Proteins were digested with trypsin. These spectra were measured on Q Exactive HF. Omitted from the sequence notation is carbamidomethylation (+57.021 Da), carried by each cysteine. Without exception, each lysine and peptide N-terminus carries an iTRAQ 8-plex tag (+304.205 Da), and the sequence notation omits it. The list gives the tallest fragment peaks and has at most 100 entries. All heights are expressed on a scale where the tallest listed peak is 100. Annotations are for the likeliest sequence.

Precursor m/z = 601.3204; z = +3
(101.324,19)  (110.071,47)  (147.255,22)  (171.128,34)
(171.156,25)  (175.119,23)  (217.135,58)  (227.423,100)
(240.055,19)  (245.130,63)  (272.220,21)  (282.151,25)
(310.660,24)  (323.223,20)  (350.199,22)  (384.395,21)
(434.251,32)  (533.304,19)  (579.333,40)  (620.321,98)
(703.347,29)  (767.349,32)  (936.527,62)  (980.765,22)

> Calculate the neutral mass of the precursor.
The neutral mass is 1800.939 Da, from (m/z − 1.00728) × 3.

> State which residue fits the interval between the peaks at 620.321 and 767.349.
The distance between the peaks is 147.028, which fits the residue mass of methionine (M) with oxidation, 147.035.

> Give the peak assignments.
620.321 is b3, 936.527 is y8, 579.333 is y5, 434.251 is b1, 767.349 is b4, 175.119 is y1

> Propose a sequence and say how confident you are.
EEGM(ox)VPFIFVGTR
Chance of being right: 99%
Close rivals: none close

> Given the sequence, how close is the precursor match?
The mass error is +0.4 ppm, as the calculated m/z is 601.3202.

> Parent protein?
FMR1 autosomal homolog 2 (FXR2, A0A452DQC7), residues 339 to 351 (other genes whose proteins hold it: 1).